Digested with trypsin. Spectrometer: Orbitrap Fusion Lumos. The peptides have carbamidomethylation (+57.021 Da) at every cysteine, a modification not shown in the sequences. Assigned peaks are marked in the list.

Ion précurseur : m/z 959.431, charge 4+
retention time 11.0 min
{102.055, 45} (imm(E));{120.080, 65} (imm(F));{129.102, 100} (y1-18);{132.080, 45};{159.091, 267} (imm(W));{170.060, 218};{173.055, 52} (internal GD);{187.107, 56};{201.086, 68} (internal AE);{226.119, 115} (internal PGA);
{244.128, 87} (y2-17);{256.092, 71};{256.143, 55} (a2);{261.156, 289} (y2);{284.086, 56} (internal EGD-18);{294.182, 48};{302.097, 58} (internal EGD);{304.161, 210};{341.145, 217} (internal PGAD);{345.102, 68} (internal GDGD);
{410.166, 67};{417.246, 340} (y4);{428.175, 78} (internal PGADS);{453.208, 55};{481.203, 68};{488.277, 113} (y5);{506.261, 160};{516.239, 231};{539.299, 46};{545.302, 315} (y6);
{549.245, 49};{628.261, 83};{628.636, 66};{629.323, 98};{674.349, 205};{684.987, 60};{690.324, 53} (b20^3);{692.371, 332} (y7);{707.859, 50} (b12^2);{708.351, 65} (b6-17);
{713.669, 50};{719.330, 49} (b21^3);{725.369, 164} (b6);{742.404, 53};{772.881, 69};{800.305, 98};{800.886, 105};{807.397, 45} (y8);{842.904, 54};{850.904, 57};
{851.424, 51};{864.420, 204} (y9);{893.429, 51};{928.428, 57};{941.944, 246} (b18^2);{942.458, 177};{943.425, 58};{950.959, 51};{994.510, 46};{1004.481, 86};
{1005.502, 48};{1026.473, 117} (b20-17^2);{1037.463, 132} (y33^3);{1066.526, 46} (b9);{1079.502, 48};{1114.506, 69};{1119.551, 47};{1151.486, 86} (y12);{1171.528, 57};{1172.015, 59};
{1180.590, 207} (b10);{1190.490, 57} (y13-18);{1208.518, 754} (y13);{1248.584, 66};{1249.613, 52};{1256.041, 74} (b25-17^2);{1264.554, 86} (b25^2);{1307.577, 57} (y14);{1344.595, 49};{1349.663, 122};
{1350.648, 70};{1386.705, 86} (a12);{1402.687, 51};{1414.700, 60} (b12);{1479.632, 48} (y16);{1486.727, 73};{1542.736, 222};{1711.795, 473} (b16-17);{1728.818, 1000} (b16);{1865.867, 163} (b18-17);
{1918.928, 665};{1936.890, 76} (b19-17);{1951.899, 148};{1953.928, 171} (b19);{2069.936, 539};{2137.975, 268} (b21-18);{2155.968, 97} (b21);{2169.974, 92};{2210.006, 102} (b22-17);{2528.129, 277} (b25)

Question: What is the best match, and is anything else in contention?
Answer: WPDVARPPFNPHGGAEPGADSAEGDVGDGDGDFGAGVNK - 0.99

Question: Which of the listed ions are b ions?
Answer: b6, b9, b10, b12, b16, b18, b19, b20, b21 and b25.

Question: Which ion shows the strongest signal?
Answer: m/z 1728.818 = b16; the first 16 residues (WPDVARPPFNPHGGAE), charge 1+.

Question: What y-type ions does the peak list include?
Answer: y2, y4, y5, y6, y7, y8, y9, y12, y13, y14, y16 and y33.

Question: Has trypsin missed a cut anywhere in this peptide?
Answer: None.